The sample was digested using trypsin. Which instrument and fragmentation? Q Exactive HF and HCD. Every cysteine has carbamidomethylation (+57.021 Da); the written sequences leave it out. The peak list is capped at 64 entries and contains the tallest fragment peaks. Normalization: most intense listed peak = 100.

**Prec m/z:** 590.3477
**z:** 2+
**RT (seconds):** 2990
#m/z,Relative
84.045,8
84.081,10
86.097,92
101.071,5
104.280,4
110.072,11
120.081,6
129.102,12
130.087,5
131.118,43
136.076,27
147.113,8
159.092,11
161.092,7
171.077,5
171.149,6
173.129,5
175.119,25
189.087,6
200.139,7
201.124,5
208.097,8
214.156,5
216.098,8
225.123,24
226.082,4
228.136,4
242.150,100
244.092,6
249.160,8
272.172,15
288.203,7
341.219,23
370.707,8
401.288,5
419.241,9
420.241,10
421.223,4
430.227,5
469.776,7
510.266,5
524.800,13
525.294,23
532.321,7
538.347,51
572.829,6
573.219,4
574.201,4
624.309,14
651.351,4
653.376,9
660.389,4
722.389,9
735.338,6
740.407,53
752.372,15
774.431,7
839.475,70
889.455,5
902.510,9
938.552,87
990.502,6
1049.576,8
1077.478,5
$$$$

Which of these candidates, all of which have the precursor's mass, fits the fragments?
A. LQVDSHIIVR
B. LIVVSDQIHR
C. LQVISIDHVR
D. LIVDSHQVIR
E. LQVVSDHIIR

LQVVSDHIIR, option E.

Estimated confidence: high
Peak assignments: 84.045 Q-NH3 immonium, 86.097 L/I immonium, 101.071 Q immonium, 110.072 H immonium, 175.119 y1, 200.139 int(QV-CO), 214.156 a2, 225.123 b2-NH3, 228.136 int(QV), 242.150 b2, 288.203 y2, 341.219 b3, 370.707 y6++, 401.288 y3, 420.241 y7++, 469.776 y8++, 524.800 y9-H2O++, 525.294 y9-NH3++, 538.347 y4, 653.376 y5, 740.407 y6, 839.475 y7, 938.552 y8, 1049.576 y9-NH3
Further peaks fit a co-eluting peptide: TSTDNQLFPR (2+, m/z 589.80): 189.087 b2, 272.172 y2, 419.241 y3, 660.389 y5, 774.431 y6, 889.455 y7, 990.502 y8